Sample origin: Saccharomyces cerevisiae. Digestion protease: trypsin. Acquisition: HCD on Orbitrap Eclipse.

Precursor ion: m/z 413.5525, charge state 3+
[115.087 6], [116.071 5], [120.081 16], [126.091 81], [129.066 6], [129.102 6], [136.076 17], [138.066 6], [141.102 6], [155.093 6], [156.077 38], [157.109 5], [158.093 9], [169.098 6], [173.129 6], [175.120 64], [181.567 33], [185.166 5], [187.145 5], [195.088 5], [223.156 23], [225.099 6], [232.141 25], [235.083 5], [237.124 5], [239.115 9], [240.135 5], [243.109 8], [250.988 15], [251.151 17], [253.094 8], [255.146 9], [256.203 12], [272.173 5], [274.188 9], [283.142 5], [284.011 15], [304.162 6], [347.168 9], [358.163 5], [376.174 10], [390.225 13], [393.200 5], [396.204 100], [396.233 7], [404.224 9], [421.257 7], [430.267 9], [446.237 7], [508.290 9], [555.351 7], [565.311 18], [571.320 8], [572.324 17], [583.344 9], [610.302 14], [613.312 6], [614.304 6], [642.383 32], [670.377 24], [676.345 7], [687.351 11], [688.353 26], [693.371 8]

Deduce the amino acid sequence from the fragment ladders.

The precursor, m/z 413.5525 with charge state 3+, has neutral mass 1237.636 Da.

y series (read from the C-terminus; start 19.018, water plus a proton):
y1 175.120: +156.102 = R
y2 274.188: +99.068 = V
y3 421.257: +147.069 = F
y4 508.290: +87.033 = S
y5 565.311: +57.021 = G
y6 693.371: +128.060 = Q
The gap from the last y ion to the whole peptide (MH+) is 545.27, which corresponds to a gap of unknown composition

b ions in order from the N-terminus, measured from a proton (1.007):
b2 239.115: +238.108 = a gap that fits H + T (order open)
b3 376.174: +137.059 = H

Across the two ladders, b 376.174 to the complement of y 693.371: 170.11 = a gap that fits A + V, or G + L/I (order open)

Together the steps give <gap 238.108>H<gap 170.11>QGSFVR, with each open stretch written as its mass.

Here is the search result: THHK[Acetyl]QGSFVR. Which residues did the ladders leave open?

238.108: TH, 238.107 by calculation
170.11: K[Acetyl], 170.106 by calculation
The whole peptide comes to 1237.632 Da, against 1237.636 measured.

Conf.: high
Identified fragments:
mz,ion
120.081,immonium F
126.091,immonium K(ac)-17
157.109,y1-18
158.093,y1-17
175.120,y1
239.115,b2
274.188,y2
358.163,b3-18
376.174,b3
421.257,y3
508.290,y4
565.311,y5
676.345,y6-17
693.371,y6